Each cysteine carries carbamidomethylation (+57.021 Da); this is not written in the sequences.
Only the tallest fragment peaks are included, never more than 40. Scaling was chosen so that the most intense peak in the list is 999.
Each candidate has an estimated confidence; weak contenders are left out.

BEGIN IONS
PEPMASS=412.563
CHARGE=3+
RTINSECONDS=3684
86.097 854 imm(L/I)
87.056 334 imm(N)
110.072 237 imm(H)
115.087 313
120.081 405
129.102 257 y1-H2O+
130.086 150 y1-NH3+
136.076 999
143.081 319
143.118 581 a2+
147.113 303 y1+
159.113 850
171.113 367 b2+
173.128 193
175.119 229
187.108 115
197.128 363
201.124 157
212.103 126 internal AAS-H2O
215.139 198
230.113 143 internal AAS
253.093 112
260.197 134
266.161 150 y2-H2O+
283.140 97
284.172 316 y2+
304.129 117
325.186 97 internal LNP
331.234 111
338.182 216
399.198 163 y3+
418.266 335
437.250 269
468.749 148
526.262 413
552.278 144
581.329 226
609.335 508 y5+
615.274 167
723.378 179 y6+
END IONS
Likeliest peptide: VAAASLNPIDHK - 0.99
Mods: none
Molecular formula: C54H90N16O17
Share of listed intensity explained: 42%
Cleavages seen: 6 of 11
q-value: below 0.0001
Precursor neutral mass: 1234.667 Da

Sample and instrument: Organism: Glycine max. Sample conditions: material: leaf; setting: growth chamber, vermiculite; time: 28 days after planting. Protease for the digest: trypsin. The mass spectrometer was Q Exactive HF.